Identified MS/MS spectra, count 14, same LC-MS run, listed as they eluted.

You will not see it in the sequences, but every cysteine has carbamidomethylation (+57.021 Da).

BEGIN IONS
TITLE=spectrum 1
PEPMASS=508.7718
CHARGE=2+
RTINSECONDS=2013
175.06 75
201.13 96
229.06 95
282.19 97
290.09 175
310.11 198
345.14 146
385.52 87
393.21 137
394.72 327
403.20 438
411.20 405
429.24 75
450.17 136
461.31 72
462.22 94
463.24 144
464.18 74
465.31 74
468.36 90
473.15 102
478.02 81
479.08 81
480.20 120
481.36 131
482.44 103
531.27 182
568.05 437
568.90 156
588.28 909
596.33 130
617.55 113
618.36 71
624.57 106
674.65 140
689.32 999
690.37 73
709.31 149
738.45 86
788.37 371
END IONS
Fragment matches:
175.06  y1+ +R
290.09  y2+ +D
403.20  y3+ +L
531.27  y4+ +Q
588.28  y5+ +G
689.32  y6+ +T
345.14  y6++
788.37  y7+ +V
394.72  y7++
229.06  b2+ +EV
429.24  b4+ +VT
310.11  b3-H2O+
411.20  b4-H2O+
596.33  b6-H2O+
709.31  b7-H2O+
201.13  a2+
690.37  y6+ isotope
Possible peptides:
* EVVTGQLDR, 99%
Modified residues: none | Monoisotopic mass: 1015.5298 Da | Mass error: -0.8 ppm | Intensity explained: 64% | From protein: Kinetoplast DNA-associated protein (TCDM_06077, V5BCP2) | Residues: 142-150 | Stretches of unproven order: E1-V2

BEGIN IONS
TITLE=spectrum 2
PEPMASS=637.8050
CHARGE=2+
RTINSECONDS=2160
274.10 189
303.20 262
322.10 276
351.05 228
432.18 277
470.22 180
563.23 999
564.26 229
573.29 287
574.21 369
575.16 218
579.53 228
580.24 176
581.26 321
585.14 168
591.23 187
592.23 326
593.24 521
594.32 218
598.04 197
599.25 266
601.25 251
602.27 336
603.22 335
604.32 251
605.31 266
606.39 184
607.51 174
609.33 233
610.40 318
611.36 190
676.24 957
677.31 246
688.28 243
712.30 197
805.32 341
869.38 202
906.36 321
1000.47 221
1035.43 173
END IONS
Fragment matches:
303.20  y2+ +QR
432.18  y3+ +E
563.23  y4+ +M
676.24  y5+ +L
805.32  y6+ +E
906.36  y7+ +T
1035.43  y8+ +E
470.22  b4+
599.25  b5+ +E
712.30  b6+ +L
351.05  b3-H2O+
581.26  b5-H2O+
564.26  y4+ isotope
677.31  y5+ isotope
Possible peptides:
* (-17.03)-QKETELMEQR, 99%
Modified residues: cyclisation to pyroglutamate on the N-terminus | Monoisotopic mass: 1273.5973 Da | Mass error: -1.4 ppm | Intensity explained: 43% | From protein: EF-hand domain-containing protein (TCDM_03738, V5DJB6) | Residues: 582-591 | Stretches of unproven order: Q1-K2, Q9-R10

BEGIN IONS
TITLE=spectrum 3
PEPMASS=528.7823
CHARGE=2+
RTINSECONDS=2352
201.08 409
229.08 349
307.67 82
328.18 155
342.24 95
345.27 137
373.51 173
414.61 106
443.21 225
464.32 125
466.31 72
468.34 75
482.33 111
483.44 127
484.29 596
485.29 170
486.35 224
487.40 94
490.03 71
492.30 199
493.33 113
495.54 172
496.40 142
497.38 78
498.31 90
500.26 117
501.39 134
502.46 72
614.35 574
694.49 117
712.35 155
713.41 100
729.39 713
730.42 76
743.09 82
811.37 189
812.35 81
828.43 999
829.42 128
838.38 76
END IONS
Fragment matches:
345.27  y3+ +PTK
614.35  y6+ +PTA
307.67  y6++
729.39  y7+ +D
828.43  y8+ +V
229.08  b2+ +DI
328.18  b3+ +V
443.21  b4+ +D
712.35  b7+ +PTA
500.26  y5-NH3+
201.08  a2+
730.42  y7+ isotope
829.42  y8+ isotope
Possible peptides:
* DIVDPTAPTK, 90%
Modified residues: none | Monoisotopic mass: 1055.5499 Da | Mass error: +0.1 ppm | Intensity explained: 53% | From protein: NTF2 domain-containing protein (TCDM_02323, V5BLZ3) | Residues: 371-380 | Stretches of unproven order: D1-I2, P5-A7, P8-K10

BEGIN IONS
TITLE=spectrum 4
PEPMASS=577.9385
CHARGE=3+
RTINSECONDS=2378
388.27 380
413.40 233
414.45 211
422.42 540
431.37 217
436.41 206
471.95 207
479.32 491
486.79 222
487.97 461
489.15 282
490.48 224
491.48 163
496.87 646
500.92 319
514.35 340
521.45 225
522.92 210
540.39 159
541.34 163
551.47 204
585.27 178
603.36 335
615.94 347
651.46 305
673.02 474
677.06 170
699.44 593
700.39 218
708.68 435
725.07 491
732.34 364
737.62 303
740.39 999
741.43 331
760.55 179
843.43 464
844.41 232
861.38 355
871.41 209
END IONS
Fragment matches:
388.27  y4+
603.36  y6+ +NT
732.34  y7+ +E
861.38  y8+ +E
431.37  y8++
496.87  y9++ +M
740.39  b7+
871.41  b8+ +M
436.41  b8++
500.92  b9++ +E
673.02  b12++ +ENT
585.27  y6-H2O+
741.43  b7+ isotope
Possible peptides:
* FGHADLVMEENTPSGK, 90%
Modified residues: none | Monoisotopic mass: 1730.7934 Da | Mass error: +0.2 ppm | Intensity explained: 38% | From protein: T-complex protein 1 subunit delta (TCDM_09015, V5AR01) | Residues: 344-359 | Stretches of unproven order: F1-V7, N11-T12, P13-K16

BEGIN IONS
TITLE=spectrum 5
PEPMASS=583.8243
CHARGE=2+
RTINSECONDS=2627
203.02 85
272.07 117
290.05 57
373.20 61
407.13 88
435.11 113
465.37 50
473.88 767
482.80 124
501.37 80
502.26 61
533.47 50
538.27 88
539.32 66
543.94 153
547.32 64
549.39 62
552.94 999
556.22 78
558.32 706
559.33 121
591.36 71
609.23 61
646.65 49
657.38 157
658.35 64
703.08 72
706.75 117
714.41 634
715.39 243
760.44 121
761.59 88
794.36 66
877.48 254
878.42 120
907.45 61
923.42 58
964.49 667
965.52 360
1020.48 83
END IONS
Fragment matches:
373.20  y3+ +IIK
501.37  y4+ +Q
558.32  y5+ +G
657.38  y6+ +V
714.41  y7+ +G
877.48  y8+ +Y
964.49  y9+ +S
482.80  y9++
533.47  y10++ +T
203.02  b2+ +TT
290.05  b3+ +S
609.23  b6+ +YGV
794.36  b8+ +GQ
907.45  b9+ +I
1020.48  b10+ +I
473.88  y9-H2O++
272.07  b3-H2O+
435.11  b4-H2O+
591.36  b6-H2O+
559.33  y5+ isotope
658.35  y6+ isotope
715.39  y7+ isotope
878.42  y8+ isotope
965.52  y9+ isotope
Possible peptides:
* TTSYGVGQIIK, 99%
Modified residues: none | Monoisotopic mass: 1165.6343 Da | Mass error: -0.2 ppm | Intensity explained: 70% | From protein: Glycerate kinase (TCDM_06036, V5AXK4) | Residues: 153-163 | Stretches of unproven order: none

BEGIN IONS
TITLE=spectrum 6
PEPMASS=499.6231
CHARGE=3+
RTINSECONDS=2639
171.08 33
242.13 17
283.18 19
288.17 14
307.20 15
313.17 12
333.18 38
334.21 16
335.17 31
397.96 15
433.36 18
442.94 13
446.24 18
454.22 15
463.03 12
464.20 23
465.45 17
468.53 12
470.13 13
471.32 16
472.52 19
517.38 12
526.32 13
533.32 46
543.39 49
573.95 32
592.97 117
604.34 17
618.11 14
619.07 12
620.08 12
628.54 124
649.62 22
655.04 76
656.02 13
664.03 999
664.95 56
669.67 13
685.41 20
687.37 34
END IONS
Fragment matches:
533.32  y5+
543.39  y10++
592.97  y11++ +V
628.54  y12++ +A
664.03  y13++ +A
171.08  b2+ +AV
655.04  y13-H2O++
573.95  b12-H2O++
Possible peptides:
* AVAAVRPDLASIASR, 99%
Modified residues: none | Monoisotopic mass: 1495.8471 Da | Mass error: +0.3 ppm | Intensity explained: 71% | Stretches of unproven order: A1-V2, R6-A10, S11-R15

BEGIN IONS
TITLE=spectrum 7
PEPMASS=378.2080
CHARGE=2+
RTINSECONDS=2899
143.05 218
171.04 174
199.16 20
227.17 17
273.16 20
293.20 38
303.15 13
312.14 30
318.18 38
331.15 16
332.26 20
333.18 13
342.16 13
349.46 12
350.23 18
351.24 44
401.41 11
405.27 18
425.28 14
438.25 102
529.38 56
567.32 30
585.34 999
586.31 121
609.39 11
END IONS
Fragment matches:
351.24  y3+ +GFK
438.25  y4+ +S
585.34  y5+ +F
293.20  y5++
171.04  b2+ +GI
318.18  b3+ +F
405.27  b4+ +S
567.32  y5-H2O+
143.05  a2+
586.31  y5+ isotope
Possible peptides:
* GIFSGFK, 99%
Modified residues: none | Monoisotopic mass: 754.4014 Da | Mass error: +0.1 ppm | Intensity explained: 86% | From protein: Mitochondrial carrier protein (TCDM_00031, V5BT68) | Residues: 60-66 | Stretches of unproven order: G1-I2, G5-K7

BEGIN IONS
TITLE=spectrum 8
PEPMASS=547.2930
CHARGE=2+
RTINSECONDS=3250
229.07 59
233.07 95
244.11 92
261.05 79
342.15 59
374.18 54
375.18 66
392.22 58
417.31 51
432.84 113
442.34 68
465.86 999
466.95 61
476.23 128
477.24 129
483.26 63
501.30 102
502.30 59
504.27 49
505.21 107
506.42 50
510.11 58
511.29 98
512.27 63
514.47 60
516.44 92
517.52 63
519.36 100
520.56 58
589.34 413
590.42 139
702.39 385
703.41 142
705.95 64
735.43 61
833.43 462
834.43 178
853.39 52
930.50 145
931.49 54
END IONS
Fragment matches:
244.11  y2+ +PK
375.18  y3+ +M
476.23  y4+ +T
589.34  y5+ +I
702.39  y6+ +I
833.43  y7+ +M
417.31  y7++
930.50  y8+ +P
465.86  y8++
261.05  b2+ +YP
392.22  b3+ +M
505.21  b4+ +I
374.18  b3-H2O+
233.07  a2+
477.24  a4+
590.42  y5+ isotope
703.41  y6+ isotope
834.43  y7+ isotope
931.49  y8+ isotope
Possible peptides:
* YPMIITMPK, 99%
Modified residues: none | Monoisotopic mass: 1092.5712 Da | Mass error: +0.3 ppm | Intensity explained: 72% | Stretches of unproven order: P8-K9

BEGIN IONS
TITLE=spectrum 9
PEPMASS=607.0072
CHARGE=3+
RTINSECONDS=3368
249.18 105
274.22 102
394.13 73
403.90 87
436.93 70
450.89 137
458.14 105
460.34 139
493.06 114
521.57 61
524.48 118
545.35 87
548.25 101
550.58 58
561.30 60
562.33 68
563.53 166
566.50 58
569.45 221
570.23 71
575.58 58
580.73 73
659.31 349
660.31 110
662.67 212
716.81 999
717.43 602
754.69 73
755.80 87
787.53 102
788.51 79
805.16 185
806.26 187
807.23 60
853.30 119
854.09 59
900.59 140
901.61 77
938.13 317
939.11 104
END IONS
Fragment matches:
458.14  y3+ +PWR
545.35  y4+ +S
659.31  y6+ +GG
806.26  y7+ +M(+15.99)
403.90  y7++
460.34  y8++ +L
755.80  y14++
805.16  y15++ +V
853.30  y16++ +P
569.45  y16+++
787.53  b8+
394.13  b8++
900.59  b9+ +I
450.89  b9++
580.73  b11++ +LM(+15.99)
660.31  y6+ isotope
807.23  y7+ isotope
901.61  b9+ isotope
Possible peptides:
* IPVVGHALILM(+15.99)GGSPWR, 99%
Modified residues: oxidation on M11 | Monoisotopic mass: 1817.9974 Da | Mass error: +1.3 ppm | Intensity explained: 39% | From protein: Cytochrome P450 (TCDM_06603, V5AWA4) | Residues: 67-83 | Stretches of unproven order: V4-L8, P15-R17

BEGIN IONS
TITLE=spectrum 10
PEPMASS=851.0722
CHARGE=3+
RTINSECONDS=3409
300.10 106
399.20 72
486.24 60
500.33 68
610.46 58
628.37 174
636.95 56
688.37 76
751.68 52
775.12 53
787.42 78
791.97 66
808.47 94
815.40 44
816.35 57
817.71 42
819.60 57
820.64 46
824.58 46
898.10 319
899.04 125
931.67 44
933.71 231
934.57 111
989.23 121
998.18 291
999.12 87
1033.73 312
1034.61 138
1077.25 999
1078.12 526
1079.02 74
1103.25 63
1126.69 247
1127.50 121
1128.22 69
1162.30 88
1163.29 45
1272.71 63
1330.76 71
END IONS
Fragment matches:
791.97  y13++
898.10  y15++ +PD
933.71  y16++ +A
998.18  y17++ +E
1033.73  y18++ +A
1077.25  y19++ +S
1126.69  y20++ +V
751.68  y20+++
1162.30  y21++ +A
775.12  y21+++
808.47  y22+++ +V
300.10  b3+ +(+42.01)-SVA
399.20  b4+ +V
486.24  b5+ +S
Possible peptides:
* (+42.01)-SVAVSAEAPDSDKVFHDTVFMEK, 90%
Modified residues: acetylation on the N-terminus | Monoisotopic mass: 2550.1948 Da | Mass error: -0.0 ppm | Intensity explained: 55% | Stretches of unproven order: P9-D10, S11-K23

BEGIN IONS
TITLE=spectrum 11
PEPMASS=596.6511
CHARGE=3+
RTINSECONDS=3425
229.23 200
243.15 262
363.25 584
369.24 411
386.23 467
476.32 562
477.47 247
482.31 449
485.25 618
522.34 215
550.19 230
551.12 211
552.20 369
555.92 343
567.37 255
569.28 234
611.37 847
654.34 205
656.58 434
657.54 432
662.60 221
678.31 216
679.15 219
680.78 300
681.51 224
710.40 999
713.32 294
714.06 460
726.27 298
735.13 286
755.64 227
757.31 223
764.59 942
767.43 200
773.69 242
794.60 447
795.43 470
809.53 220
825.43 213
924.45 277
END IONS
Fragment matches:
363.25  y3+ +TSR
476.32  y4+ +L
482.31  y9++
567.37  y11++ +AV
680.78  y13++ +PE
773.69  y15++ +VS
243.15  b2+ +LE
726.27  b7+
825.43  b8+ +V
713.32  b14++
555.92  b11-H2O++
477.47  y4+ isotope
Possible peptides:
* LEVSPEAVESSALLTSR, 90%
Modified residues: none | Monoisotopic mass: 1786.9313 Da | Mass error: +0.1 ppm | Intensity explained: 28% | From protein: RNA-binding protein (TCDM_02118, V5BX42) | Residues: 182-198 | Stretches of unproven order: L1-E2, V3-S4, P5-E6, E9-L13, T15-R17

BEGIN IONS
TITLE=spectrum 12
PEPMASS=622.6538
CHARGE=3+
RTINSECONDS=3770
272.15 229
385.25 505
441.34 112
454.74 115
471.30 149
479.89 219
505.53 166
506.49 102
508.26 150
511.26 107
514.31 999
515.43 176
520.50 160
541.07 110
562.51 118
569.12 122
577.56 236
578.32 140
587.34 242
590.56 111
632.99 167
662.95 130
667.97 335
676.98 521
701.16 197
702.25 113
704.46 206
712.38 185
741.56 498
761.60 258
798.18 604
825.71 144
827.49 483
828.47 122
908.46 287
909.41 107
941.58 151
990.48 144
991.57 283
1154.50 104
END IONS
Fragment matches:
272.15  y2+ +PR
385.25  y3+ +I
514.31  y4+ +E
712.38  y6+ +VV
827.49  y7+ +D
479.89  y8++ +M
761.60  y13++
825.71  y14++ +K
508.26  b4+
704.46  b6+ +PV
908.46  b8+ +GF
454.74  b8++
520.50  b9++ +M
1154.50  b10+ +D
676.98  b12++ +VV
741.56  b13++ +E
798.18  b14++ +I
587.34  b5-H2O+
511.26  b9-H2O++
667.97  b12-H2O++
515.43  y4+ isotope
828.47  y7+ isotope
909.41  b8+ isotope
Possible peptides:
* DTKYPVGFMDVVEIPR, 99%
Modified residues: none | Monoisotopic mass: 1864.9393 Da | Mass error: +0.1 ppm | Intensity explained: 73% | From protein: 40S ribosomal protein S4 (rpS4-3, O62594) | Residues: 76-91 | Stretches of unproven order: D1-T2, P5-V6, G7-F8, P15-R16

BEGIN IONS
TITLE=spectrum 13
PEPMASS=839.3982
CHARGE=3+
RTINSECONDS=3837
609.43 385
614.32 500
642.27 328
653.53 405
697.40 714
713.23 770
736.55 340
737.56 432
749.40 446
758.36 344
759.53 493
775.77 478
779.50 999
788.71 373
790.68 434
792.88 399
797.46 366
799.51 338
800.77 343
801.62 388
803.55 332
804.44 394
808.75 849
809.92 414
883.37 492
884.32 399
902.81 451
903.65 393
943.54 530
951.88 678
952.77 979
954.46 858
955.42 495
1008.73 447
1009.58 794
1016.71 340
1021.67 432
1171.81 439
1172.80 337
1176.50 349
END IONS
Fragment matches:
736.55  y6+
883.37  y7+ +M(+15.99)
954.46  y8+ +A
737.56  y13++
902.81  y17++
951.88  y18++ +V
1008.73  y19++ +I
614.32  b6+
713.23  b7+ +V
1171.81  b23++
955.42  y8+ isotope
Possible peptides:
* AGDWAIVTGATEGIGYAM(+15.99)TM(+15.99)ELAR, 90%
Modified residues: oxidation on M18 and oxidation on M20 | Monoisotopic mass: 2515.1723 Da | Mass error: +0.2 ppm | Intensity explained: 30% | From protein: Short-chain dehydrogenase (TCDM_14510, V5B6S6) | Residues: 44-67 | Stretches of unproven order: A1-A5, T8-T11, E12-Y16, T19-A23

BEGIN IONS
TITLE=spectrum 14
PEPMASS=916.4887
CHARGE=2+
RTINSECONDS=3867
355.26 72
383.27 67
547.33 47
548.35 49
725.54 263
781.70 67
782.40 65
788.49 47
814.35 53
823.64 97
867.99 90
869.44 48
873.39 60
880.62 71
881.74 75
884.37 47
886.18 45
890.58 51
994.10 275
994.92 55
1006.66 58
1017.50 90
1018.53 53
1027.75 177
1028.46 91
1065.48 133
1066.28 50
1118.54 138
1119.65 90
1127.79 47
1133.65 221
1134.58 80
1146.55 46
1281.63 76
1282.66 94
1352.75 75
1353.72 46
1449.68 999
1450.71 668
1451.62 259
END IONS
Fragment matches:
547.33  y5+
1017.50  y9+
1118.54  y10+ +T
1281.63  y11+ +Y
1352.75  y12+ +A
1449.68  y13+ +P
725.54  y13++
782.40  y14++ +L
383.27  b4+
823.64  y15-H2O++
355.26  a4+
1018.53  y9+ isotope
1119.65  y10+ isotope
1353.72  y12+ isotope
1450.71  y13+ isotope
Possible peptides:
* APTLPAYTDELLLEASK, 99%
Modified residues: none | Monoisotopic mass: 1830.9615 Da | Mass error: +0.7 ppm | Intensity explained: 55% | From protein: Aminopeptidase (TCDM_00505, V5BS99) | Residues: 353-369 | Stretches of unproven order: A1-T3, D9-L12, L13-K17

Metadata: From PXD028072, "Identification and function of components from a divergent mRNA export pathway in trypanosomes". The analysed material came from Trypanosoma cruzi Dm28c. Digestion protease: trypsin. Data were collected on LTQ Orbitrap XL ETD. The fragment scans are low resolution (about ±0.5 m/z).